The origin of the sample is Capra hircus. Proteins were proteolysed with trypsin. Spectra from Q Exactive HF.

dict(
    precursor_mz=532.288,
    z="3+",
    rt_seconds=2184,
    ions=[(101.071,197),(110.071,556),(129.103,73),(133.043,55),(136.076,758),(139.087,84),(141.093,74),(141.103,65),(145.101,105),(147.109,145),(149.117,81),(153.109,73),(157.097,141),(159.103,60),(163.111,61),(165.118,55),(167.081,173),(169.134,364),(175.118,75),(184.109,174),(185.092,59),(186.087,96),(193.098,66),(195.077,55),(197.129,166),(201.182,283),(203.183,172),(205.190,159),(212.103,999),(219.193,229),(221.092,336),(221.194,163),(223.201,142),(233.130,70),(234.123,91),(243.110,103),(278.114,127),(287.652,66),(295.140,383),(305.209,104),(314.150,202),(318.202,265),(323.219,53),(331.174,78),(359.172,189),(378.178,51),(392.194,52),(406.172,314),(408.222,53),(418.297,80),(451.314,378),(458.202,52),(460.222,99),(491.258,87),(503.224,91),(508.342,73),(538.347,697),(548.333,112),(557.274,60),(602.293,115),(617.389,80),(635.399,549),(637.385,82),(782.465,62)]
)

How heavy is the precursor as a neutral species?
That works out to 1593.842 Da: (m/z − 1.00728) × 3.

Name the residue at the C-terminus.
K, lysine.

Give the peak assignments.
y1 +K[+304.2054] at 451.314, y2 +S at 538.347, y3 +P at 635.399, y3^2 at 318.202, y4 +F at 782.465, b2 +YG at 221.092, b3 +G at 278.114, b4 +Q at 406.172, b5 +P at 503.224, b6 +V at 602.293, y3-H2O at 617.389, a2 at 193.098, a4 at 378.178, internal GGQ at 243.110, internal PNF at 359.172, internal PVPN at 408.222, immonium Q at 101.071, immonium Y at 136.076, intact tag at 305.209

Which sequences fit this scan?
{"YGGQPVPNFPSK[+304.2054]": 0.99}